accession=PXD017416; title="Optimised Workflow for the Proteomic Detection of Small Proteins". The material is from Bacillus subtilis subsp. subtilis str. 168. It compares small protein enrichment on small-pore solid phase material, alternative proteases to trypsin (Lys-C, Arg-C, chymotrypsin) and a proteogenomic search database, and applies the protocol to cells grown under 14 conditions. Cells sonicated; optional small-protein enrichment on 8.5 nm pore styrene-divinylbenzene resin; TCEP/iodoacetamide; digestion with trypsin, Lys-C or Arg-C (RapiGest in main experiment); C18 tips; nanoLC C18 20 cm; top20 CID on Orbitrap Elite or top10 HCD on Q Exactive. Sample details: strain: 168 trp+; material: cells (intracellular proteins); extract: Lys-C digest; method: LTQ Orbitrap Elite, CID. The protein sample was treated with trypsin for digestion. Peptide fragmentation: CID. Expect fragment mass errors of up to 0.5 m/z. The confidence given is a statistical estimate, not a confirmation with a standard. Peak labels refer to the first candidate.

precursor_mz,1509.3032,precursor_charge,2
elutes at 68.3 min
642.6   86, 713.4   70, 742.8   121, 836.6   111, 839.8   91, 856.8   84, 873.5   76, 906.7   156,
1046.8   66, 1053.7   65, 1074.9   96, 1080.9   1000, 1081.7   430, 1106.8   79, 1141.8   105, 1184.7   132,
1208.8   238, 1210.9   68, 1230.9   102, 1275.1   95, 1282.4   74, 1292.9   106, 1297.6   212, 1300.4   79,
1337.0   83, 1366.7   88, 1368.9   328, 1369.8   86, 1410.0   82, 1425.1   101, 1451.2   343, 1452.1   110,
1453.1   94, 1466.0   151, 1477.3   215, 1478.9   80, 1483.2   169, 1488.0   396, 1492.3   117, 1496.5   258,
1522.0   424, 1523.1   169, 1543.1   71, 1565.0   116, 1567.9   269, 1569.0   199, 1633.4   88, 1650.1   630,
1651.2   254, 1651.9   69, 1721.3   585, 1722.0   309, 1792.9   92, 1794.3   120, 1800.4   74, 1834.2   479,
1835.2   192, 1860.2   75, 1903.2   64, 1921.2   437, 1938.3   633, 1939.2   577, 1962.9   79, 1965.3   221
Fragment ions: no assignments
Rank 1: no reliable match
Observed mass: 3016.592 Da